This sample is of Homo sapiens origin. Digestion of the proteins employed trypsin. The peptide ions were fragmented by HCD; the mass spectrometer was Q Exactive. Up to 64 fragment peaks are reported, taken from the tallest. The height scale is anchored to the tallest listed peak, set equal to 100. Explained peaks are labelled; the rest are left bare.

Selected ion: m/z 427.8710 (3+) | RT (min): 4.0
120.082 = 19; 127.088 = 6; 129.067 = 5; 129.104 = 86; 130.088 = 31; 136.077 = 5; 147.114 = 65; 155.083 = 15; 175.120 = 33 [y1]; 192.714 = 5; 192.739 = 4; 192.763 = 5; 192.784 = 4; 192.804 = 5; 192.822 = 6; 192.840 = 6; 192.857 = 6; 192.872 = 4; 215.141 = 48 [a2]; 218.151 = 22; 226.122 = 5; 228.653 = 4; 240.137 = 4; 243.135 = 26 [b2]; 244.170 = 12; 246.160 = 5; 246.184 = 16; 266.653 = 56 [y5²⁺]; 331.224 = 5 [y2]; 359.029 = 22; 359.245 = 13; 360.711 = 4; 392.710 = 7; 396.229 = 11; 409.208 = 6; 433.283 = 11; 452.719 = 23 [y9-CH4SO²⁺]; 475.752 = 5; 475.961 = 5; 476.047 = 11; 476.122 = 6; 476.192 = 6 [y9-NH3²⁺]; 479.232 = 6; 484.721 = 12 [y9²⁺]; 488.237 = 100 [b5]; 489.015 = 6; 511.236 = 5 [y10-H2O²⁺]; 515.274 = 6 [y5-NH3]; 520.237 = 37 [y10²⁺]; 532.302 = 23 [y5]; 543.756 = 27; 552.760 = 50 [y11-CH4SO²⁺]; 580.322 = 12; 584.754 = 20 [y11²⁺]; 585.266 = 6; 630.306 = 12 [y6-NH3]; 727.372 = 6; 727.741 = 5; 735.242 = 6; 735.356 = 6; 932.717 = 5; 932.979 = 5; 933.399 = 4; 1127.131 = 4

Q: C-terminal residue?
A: Arginine (R)

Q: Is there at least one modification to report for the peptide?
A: Yes, the following: oxidation on M6.

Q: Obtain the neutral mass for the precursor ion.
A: M = (m/z − 1.00728) × 3 = 1280.591 Da.

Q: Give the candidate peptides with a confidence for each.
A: IEASSM(ox)DGSGRR
How sure: 99%